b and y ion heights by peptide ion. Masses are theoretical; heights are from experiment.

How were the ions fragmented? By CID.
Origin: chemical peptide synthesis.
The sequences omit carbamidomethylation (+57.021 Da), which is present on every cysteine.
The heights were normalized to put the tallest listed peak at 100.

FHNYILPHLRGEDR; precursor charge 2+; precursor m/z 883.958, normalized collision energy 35
285.135	20	b(2)
290.146	29	y(2)
399.178	17	b(3)
419.188	1	y(3)
443.235	8	b(7)++
476.210	14	y(4)
490.257	2	y(8)++
562.241	19	b(4)
568.306	2	b(9)++
603.341	2	y(10)++
632.311	2	y(5)
646.357	4	b(10)++
675.325	32	b(5)
684.873	10	y(11)++
739.389	4	b(12)++
741.894	32	y(12)++
745.395	3	y(6)
788.409	46	b(6)
796.902	15	b(13)++
810.424	12	y(13)++
979.507	13	y(8)
1022.521	7	b(8)
1092.591	7	y(9)
1135.605	5	b(9)
1205.675	2	y(10)
1291.706	11	b(10)
1348.727	3	b(11)
1368.738	3	y(11)
1477.770	50	b(12)
1482.781	2	y(12)
1592.797	100	b(13)

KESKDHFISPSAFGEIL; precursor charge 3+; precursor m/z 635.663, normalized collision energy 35
237.140	1	b(4)++
245.186	3	y(2)
258.145	1	b(2)
345.177	1	b(3)
363.182	1	b(6)++
374.229	1	y(3)
431.250	1	y(4)
436.717	1	b(7)++
473.272	1	b(4)
493.259	3	b(8)++
536.775	2	b(9)++
578.318	2	y(5)
585.301	1	b(10)++
588.299	1	b(5)
649.356	1	y(6)
659.346	1	y(12)++
664.336	3	b(12)++
725.358	1	b(6)
736.388	1	y(7)
737.870	9	b(13)++
766.381	4	b(14)++
780.906	1	y(14)++
824.422	1	y(15)++
830.902	100	b(15)++
833.440	1	y(8)
872.426	1	b(7)
887.444	46	b(16)++
920.472	1	y(9)
985.510	1	b(8)
1033.556	1	y(10)
1072.542	1	b(9)
1180.625	1	y(11)
1317.684	1	y(12)
1432.711	1	y(13)

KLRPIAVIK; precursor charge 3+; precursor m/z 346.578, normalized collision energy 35
147.113	24	y(1)
180.136	1	y(3)++
215.655	1	y(4)++
242.186	2	b(2)
248.174	1	b(4)++
260.197	2	y(2)
304.716	1	b(5)++
320.723	4	y(6)++
340.234	23	b(6)++
359.265	3	y(3)
389.769	22	b(7)++
398.774	11	y(7)++
430.302	6	y(4)
446.311	32	b(8)++
455.316	100	y(8)++
495.340	1	b(4)
543.386	1	y(5)
608.424	1	b(5)
640.439	1	y(6)
679.461	2	b(6)
778.530	4	b(7)

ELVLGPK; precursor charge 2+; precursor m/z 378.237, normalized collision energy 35
147.113	1	y(1)
243.134	1	b(2)
244.166	3	y(2)
257.173	2	y(5)++
301.187	100	y(3)
313.715	1	y(6)++
342.202	1	b(3)
414.271	18	y(4)
455.286	1	b(4)
512.308	1	b(5)
513.340	7	y(5)
609.361	1	b(6)
626.424	1	y(6)

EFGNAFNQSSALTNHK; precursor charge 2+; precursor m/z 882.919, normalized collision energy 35
277.118	1	b(2)
284.172	5	y(2)
334.140	1	b(3)
398.215	12	y(3)
429.227	1	y(8)++
448.183	3	b(4)
493.257	1	y(9)++
499.262	39	y(4)
519.220	7	b(5)
550.278	4	y(10)++
612.346	29	y(5)
623.812	5	y(11)++
659.331	16	y(12)++
666.288	10	b(6)
683.383	28	y(6)
716.352	14	y(13)++
744.863	76	y(14)++
770.416	37	y(7)
780.331	7	b(7)
809.866	13	b(15)++
818.397	44	y(15)++
857.448	76	y(8)
908.390	6	b(8)
985.506	29	y(9)
995.422	7	b(9)
1082.454	28	b(10)
1099.549	100	y(10)
1153.491	7	b(11)
1246.617	81	y(11)
1266.575	14	b(12)
1317.655	22	y(12)
1367.623	4	b(13)
1431.698	2	y(13)
1481.666	4	b(14)
1488.719	4	y(14)
1618.724	6	b(15)
1635.787	1	y(15)

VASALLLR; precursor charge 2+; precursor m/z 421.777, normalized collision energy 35
171.113	26	b(2)
175.119	4	y(1)
258.145	5	b(3)
288.203	12	y(2)
293.208	1	y(5)++
329.182	7	b(4)
336.724	7	y(6)++
372.242	1	y(7)++
401.287	22	y(3)
442.266	12	b(5)
514.371	23	y(4)
555.350	9	b(6)
585.408	9	y(5)
668.434	4	b(7)
672.440	100	y(6)
743.477	8	y(7)